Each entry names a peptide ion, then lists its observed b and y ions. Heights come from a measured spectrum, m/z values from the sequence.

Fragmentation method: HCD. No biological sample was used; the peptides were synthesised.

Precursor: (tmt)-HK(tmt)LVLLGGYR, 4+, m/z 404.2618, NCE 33
-----
mz 175.119 abund 7.0 [y_1]
mz 184.118 abund 7.0 [b_1++]
mz 242.167 abund 4.0 [b_2+++]
mz 279.862 abund 9.0 [b_3+++]
mz 283.158 abund 2.0 [y_5++]
mz 312.885 abund 3.0 [b_4+++]
mz 338.182 abund 3.0 [y_2]
mz 362.747 abund 59.0 [b_2++]
mz 367.229 abund 3.0 [b_1]
mz 395.204 abund 6.0 [y_3]
mz 419.289 abund 91.0 [b_3++]
mz 452.225 abund 69.0 [y_4]
mz 468.823 abund 100.0 [b_4++]
mz 525.365 abund 36.0 [b_5++]
mz 565.309 abund 29.0 [y_5]
mz 678.393 abund 8.0 [y_6]
-----

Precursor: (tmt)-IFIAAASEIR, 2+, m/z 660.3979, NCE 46
-----
mz 175.119 abund 98.0 [y_1]
mz 288.203 abund 86.0 [y_2]
mz 343.254 abund 100.0 [b_1]
mz 417.246 abund 4.0 [y_3]
mz 490.323 abund 66.0 [b_2]
mz 504.278 abund 5.0 [y_4]
mz 575.315 abund 5.0 [y_5]
mz 603.407 abund 40.0 [b_3]
mz 646.352 abund 6.0 [y_6]
mz 674.444 abund 45.0 [b_4]
mz 717.389 abund 10.0 [y_7]
mz 745.481 abund 25.0 [b_5]
mz 816.518 abund 10.0 [b_6]
mz 830.473 abund 6.0 [y_8]
mz 903.550 abund 3.0 [b_7]
mz 977.541 abund 11.0 [y_9]
-----

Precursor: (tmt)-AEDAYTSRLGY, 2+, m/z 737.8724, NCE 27
-----
mz 239.103 abund 4.0 [y_2]
mz 301.207 abund 11.0 [b_1]
mz 430.250 abund 12.0 [b_2]
mz 545.277 abund 80.0 [b_3]
mz 562.283 abund 33.0 [b_8++]
mz 595.320 abund 5.0 [y_5]
mz 616.314 abund 11.0 [b_4]
mz 618.825 abund 5.0 [b_9++]
mz 647.335 abund 12.0 [b_10++]
mz 696.367 abund 5.0 [y_6]
mz 779.377 abund 31.0 [b_5]
mz 859.431 abund 10.0 [y_7]
mz 880.425 abund 18.0 [b_6]
mz 930.468 abund 100.0 [y_8]
mz 967.457 abund 6.0 [b_7]
mz 1045.495 abund 19.0 [y_9]
mz 1174.537 abund 17.0 [y_10]
-----

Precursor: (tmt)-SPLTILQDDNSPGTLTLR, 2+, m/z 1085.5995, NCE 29
-----
mz 175.119 abund 23.0 [y_1]
mz 288.203 abund 7.0 [y_2]
mz 317.202 abund 100.0 [b_1]
mz 389.251 abund 11.0 [y_3]
mz 502.335 abund 7.0 [y_4]
mz 527.339 abund 29.0 [b_3]
mz 603.382 abund 3.0 [y_5]
mz 628.387 abund 51.0 [b_4]
mz 660.404 abund 3.0 [y_6]
mz 741.471 abund 57.0 [b_5]
mz 757.457 abund 39.0 [y_7]
mz 844.489 abund 16.0 [y_8]
mz 854.555 abund 46.0 [b_6]
mz 927.502 abund 18.0 [y_17++]
mz 958.532 abund 79.0 [y_9]
mz 982.613 abund 20.0 [b_7]
mz 1073.559 abund 51.0 [y_10]
mz 1097.640 abund 33.0 [b_8]
mz 1188.585 abund 33.0 [y_11]
mz 1212.667 abund 40.0 [b_9]
mz 1316.644 abund 46.0 [y_12]
mz 1326.710 abund 10.0 [b_10]
mz 1413.742 abund 25.0 [b_11]
mz 1429.728 abund 59.0 [y_13]
mz 1542.812 abund 19.0 [y_14]
mz 1643.860 abund 20.0 [y_15]
mz 1668.864 abund 2.0 [b_14]
mz 1781.948 abund 2.0 [b_15]
mz 1853.997 abund 44.0 [y_17]
mz 1996.080 abund 5.0 [b_17]
-----

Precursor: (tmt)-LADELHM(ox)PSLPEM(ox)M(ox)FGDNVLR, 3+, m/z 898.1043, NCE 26
-----
mz 175.119 abund 9.0 [y_1]
mz 288.203 abund 3.0 [y_2]
mz 343.254 abund 5.0 [b_1]
mz 387.271 abund 1.0 [y_3]
mz 414.291 abund 3.0 [b_2]
mz 454.756 abund 57.0 [b_6++]
mz 501.314 abund 11.0 [y_4]
mz 528.273 abund 100.0 [b_7++]
mz 557.755 abund 1.0 [y_9++]
mz 576.800 abund 3.0 [b_8++]
mz 620.316 abund 19.0 [b_9++]
mz 658.361 abund 16.0 [b_4]
mz 670.802 abund 23.0 [y_11++]
mz 673.363 abund 4.0 [y_6]
mz 676.858 abund 28.0 [b_10++]
mz 727.344 abund 3.0 [y_12++]
mz 771.445 abund 24.0 [b_5]
mz 789.905 abund 3.0 [b_12++]
mz 819.387 abund 20.0 [y_14++]
mz 908.504 abund 21.0 [b_6]
mz 967.467 abund 3.0 [y_8]
mz 1017.976 abund 4.0 [y_17++]
mz 1055.539 abund 16.0 [b_7]
mz 1096.499 abund 4.0 [b_17++]
mz 1259.597 abund 2.0 [b_20++]
mz 1340.597 abund 31.0 [y_11]
mz 1352.708 abund 4.0 [b_10]
mz 1453.681 abund 3.0 [y_12]
mz 1637.766 abund 13.0 [y_14]
-----

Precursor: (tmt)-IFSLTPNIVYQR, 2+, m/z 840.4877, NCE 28
-----
mz 175.119 abund 27.0 [y_1]
mz 303.178 abund 4.0 [y_2]
mz 343.254 abund 100.0 [b_1]
mz 466.241 abund 7.0 [y_3]
mz 490.323 abund 40.0 [b_2]
mz 565.309 abund 7.0 [y_4]
mz 577.355 abund 26.0 [b_3]
mz 678.393 abund 4.0 [y_5]
mz 690.439 abund 36.0 [b_4]
mz 791.486 abund 66.0 [b_5]
mz 889.489 abund 57.0 [y_7]
mz 990.537 abund 37.0 [y_8]
mz 1002.582 abund 10.0 [b_7]
mz 1103.621 abund 17.0 [y_9]
mz 1115.666 abund 13.0 [b_8]
mz 1190.653 abund 33.0 [y_10]
mz 1214.735 abund 16.0 [b_9]
mz 1337.721 abund 65.0 [y_11]
mz 1377.798 abund 4.0 [b_10]
mz 1505.857 abund 5.0 [b_11]
-----

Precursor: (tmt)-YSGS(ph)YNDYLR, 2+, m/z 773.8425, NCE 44
-----
mz 175.119 abund 100.0 [y_1]
mz 288.203 abund 13.0 [y_2]
mz 393.234 abund 34.0 [b_1]
mz 451.266 abund 71.0 [y_3]
mz 480.266 abund 18.0 [b_2]
mz 537.287 abund 16.0 [b_3]
mz 566.293 abund 5.0 [y_4]
mz 680.336 abund 3.0 [y_5]
mz 843.400 abund 2.0 [y_6]
-----